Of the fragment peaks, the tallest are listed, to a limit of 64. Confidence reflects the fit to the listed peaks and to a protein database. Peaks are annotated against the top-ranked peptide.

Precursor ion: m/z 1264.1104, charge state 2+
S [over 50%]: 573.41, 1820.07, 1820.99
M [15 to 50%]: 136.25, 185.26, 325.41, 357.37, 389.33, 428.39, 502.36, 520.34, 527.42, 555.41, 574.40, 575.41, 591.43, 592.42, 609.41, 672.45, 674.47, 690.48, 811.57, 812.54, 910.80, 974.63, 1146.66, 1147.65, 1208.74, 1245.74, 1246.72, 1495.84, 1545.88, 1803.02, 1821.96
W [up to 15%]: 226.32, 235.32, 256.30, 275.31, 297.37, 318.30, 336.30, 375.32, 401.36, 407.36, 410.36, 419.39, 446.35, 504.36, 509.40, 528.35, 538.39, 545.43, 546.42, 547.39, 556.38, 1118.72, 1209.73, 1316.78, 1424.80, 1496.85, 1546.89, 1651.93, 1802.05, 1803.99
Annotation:
| m/z | ion |
|---|---|
| 275.31 | y3 +AGK |
| 504.36 | y5 +ND |
| 575.41 | y6 +A |
| 674.47 | y7 +V |
| 811.57 | y8 +H |
| 974.63 | y9 +Y |
| 1208.74 | y11 +SF |
| 1424.80 | y13 +SE |
| 1495.84 | y14 +A |
| 1651.93 | y16 +GV |
| 1820.07 | y18 +PA |
| 910.80 | y18^2+ |
| 235.32 | b2 +AY |
| 336.30 | b3 +T |
| 538.39 | b5 +TT |
| 609.41 | b6 +A |
| 1802.05 | y18-H2O |
| 1803.02 | y18-NH3 |
| 318.30 | b3-H2O |
| 419.39 | b4-H2O |
| 520.34 | b5-H2O |
| 591.43 | b6-H2O |
| 690.48 | b7-H2O |
| 136.25 | Y immonium |
| 592.42 | b6-H2O isotope |
| 812.54 | y8 isotope |
| 1209.73 | y11 isotope |
| 1496.85 | y14 isotope |
| 1803.99 | y18-NH3 isotope |
| 1820.99 | y18 isotope |
Best hit: AYTTTAVPAGVASESFYHVANDAGK
Confidence: 99%
Other contenders: nothing close
PTMs: none
Mass error: +1.4 ppm
Bonds covered: 15 of 24
Precursor neutral mass: 2526.206 Da
Residues whose order the peaks leave open: A1-Y2, P8-A9, G10-V11, S13-E14, S15-F16, N21-D22, A23-K25

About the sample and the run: Species of origin: Toxoplasma gondii. Digestion enzyme: trypsin. MS/MS acquired on Orbitrap Eclipse. Low-resolution MS/MS; allow 0.5 m/z on fragment masses.